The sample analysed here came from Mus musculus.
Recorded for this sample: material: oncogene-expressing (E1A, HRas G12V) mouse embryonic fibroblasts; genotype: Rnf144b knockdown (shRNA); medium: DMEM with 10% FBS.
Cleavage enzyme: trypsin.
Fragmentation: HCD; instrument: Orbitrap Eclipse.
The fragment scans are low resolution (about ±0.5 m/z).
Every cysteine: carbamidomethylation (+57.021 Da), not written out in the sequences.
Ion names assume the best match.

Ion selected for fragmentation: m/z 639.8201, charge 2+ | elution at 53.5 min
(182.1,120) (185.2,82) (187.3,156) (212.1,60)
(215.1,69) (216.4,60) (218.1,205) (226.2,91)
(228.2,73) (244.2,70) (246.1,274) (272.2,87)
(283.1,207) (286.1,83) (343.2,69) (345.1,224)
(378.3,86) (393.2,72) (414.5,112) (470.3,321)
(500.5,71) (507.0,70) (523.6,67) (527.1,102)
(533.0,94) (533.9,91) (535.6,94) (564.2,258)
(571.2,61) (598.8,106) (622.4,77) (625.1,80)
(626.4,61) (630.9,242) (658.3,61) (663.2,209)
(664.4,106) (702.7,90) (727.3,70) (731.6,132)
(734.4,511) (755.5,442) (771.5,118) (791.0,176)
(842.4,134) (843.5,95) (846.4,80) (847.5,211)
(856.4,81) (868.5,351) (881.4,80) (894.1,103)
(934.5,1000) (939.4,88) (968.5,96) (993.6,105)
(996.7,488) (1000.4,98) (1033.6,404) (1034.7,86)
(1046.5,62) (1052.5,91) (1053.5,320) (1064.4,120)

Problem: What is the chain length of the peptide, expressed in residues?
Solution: Residues: 12.

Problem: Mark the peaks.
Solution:
564.2	y5
663.2	y6 +V
734.4	y7 +A
847.5	y8 +I
934.5	y9 +S
1033.6	y10 +V
246.1	b2 +NM
345.1	b3 +V
228.2	b2-H2O
218.1	a2
630.9	precursor-H2O^2
664.4	y6 M+1
1034.7	y10 M+1

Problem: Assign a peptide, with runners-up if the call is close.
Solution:
* NMVSIAVGCATR - 0.99

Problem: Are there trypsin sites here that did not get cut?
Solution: Zero.

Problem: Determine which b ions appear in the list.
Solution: b2 and b3.

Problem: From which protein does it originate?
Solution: Transketolase (Tkt, P40142), residues 368 to 379.

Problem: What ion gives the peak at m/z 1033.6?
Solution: At m/z 1033.6: y10, corresponding to the last 10 residues (VSIAVGCATR), charge 1+.